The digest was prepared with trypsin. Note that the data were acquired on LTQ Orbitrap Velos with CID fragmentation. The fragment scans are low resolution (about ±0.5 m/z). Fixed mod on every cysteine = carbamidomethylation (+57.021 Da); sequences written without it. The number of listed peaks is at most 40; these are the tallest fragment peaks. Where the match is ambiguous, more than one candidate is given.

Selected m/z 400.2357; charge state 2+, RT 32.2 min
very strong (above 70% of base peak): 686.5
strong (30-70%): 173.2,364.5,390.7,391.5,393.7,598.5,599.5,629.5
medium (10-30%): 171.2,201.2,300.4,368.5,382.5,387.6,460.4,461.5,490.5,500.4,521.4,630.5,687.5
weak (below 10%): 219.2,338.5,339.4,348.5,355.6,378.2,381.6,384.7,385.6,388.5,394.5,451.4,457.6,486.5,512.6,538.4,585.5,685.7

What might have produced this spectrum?
IGELFSK[+6.0201]
Confidence: high

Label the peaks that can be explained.
y4 = 500.4 | y5 = 629.5 | y6 = 686.5 | b2 = 171.2 | b3 = 300.4 | p-H2O^2 = 391.5 | y5 M+1 = 630.5 | y6 M+1 = 687.5

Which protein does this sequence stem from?
DNA-dependent protein kinase catalytic subunit (PRKDC, P78527), residues 149 to 155.

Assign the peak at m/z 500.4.
The peak at m/z 500.4 is y4: the last 4 residues (LFSK), charge 1+.

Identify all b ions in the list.
b2 and b3.